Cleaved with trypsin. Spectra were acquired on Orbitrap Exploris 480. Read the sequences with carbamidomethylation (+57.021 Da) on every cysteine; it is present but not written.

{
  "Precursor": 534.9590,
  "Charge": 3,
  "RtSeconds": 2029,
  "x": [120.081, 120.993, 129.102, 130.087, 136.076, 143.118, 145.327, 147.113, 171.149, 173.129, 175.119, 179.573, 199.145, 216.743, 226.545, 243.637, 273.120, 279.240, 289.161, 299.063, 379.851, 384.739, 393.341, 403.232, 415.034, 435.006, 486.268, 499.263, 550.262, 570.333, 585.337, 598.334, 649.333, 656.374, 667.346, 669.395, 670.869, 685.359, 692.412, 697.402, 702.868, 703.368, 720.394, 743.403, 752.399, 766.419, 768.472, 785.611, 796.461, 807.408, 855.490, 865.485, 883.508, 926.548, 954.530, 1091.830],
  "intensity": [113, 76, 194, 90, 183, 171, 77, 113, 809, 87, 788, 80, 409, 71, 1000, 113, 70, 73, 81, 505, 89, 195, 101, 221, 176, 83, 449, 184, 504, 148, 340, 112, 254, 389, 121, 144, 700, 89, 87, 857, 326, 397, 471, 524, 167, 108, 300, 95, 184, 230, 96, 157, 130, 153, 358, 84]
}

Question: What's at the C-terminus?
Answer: Arginine, i.e. R.

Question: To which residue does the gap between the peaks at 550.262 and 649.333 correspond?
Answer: With a residue mass of 99.068, valine (V) matches the gap of 99.071.

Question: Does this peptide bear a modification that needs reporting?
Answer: Yep: oxidation on M11.

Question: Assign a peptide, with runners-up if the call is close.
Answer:
1) VVVRENVSAVM[+15.9949]IDR | 0.99

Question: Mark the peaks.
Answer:
* 175.119 = y1
* 403.232 = y3
* 550.262 = y4
* 649.333 = y5
* 807.408 = y7
* 702.868 = y12²⁺
* 752.399 = y13²⁺
* 199.145 = b2
* 697.402 = b6
* 796.461 = b7
* 883.508 = b8
* 954.530 = b9
* 273.120 = y2-NH3
* 486.268 = y4-CH4SO
* 585.337 = y5-CH4SO
* 656.374 = y6-CH4SO
* 670.869 = y12-CH4SO²⁺
* 743.403 = y13-H2O²⁺
* 865.485 = b8-H2O
* 171.149 = a2
* 768.472 = a7
* 926.548 = a9
* 499.263 = internal VREN
* 703.368 = y12²⁺+i

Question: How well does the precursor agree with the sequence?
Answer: The computed m/z is 534.9593; the error is therefore -0.5 ppm.